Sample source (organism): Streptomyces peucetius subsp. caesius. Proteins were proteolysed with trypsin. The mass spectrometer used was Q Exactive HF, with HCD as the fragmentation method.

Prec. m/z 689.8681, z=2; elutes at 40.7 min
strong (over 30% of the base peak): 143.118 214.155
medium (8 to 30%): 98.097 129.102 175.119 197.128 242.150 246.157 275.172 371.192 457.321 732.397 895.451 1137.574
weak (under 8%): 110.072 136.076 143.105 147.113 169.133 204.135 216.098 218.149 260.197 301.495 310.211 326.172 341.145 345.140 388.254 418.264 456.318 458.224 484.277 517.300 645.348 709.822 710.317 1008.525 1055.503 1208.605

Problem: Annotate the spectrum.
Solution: 129.102: y1-H2O, 136.076: imm(Y), 143.118: a1, 147.113: y1, 204.135: y2, 214.155: a2, 216.098: int(SQ), 242.150: b2, 275.172: y3, 345.140: int(SQE), 371.192: b3, 388.254: y4, 458.224: int(SQEL), 484.277: b4, 517.300: y5, 645.348: y6, 732.397: y7, 895.451: y8, 1008.525: y9, 1137.574: y10, 1208.605: y11

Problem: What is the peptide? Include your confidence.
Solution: {"(cam)-LAELYSQELAGK": "85%"}

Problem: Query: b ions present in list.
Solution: b2, b3 and b4.

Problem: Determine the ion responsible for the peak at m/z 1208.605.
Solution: You are looking at y11 at m/z 1208.605, which corresponds to the last 11 residues (AELYSQELAGK), charge 1+.

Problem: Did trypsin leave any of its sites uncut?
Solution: None were missed.